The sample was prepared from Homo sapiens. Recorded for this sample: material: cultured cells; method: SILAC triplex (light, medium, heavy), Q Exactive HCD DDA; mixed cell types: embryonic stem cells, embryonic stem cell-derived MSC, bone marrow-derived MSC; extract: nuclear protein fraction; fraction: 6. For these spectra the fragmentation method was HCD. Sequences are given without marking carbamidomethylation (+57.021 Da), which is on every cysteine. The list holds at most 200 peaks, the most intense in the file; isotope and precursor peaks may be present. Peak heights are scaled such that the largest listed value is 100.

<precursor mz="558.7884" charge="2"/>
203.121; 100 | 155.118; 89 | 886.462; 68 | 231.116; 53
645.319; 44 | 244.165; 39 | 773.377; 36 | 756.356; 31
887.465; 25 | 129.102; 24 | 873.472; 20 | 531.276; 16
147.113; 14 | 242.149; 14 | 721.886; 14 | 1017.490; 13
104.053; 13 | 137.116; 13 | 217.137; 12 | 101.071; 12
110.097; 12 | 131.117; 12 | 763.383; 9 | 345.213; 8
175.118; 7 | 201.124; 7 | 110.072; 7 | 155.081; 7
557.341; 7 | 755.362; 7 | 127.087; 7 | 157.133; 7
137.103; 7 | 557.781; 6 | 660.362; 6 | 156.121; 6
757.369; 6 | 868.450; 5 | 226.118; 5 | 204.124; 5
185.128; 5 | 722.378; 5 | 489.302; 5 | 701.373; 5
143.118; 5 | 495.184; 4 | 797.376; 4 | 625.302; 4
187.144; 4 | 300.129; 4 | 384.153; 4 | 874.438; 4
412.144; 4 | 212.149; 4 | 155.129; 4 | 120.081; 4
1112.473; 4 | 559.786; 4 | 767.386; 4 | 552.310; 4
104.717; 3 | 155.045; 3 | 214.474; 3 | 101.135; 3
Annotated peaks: 147.113 y_1 +K; 244.165 y_2 +P; 345.213 y_3 +T; 531.276 y_5 +GE; 645.319 y_6 +N; 773.377 y_7 +Q; 886.462 y_8 +L; 231.116 b_2 +VM; 129.102 y_1-H2O; 755.362 y_7-H2O; 756.356 y_7-NH3; 868.450 y_8-H2O; 203.121 a_2; 242.149 int. LQ; 300.129 int. QNG; 101.071 immonium Q; 104.053 immonium M; 204.124 a_2 isotope; 887.465 y_8 isotope
Best hit: VMLQNGETPK (confidence 99%)
Modifications: none
Theoretical neutral mass: 1115.5645 Da
Mass error: -2.0 ppm
Bond coverage: 7 of 9
Source protein: Chromodomain-helicase-DNA-binding protein 4 (CHD4, Q14839)
Measured neutral mass: 1115.562 Da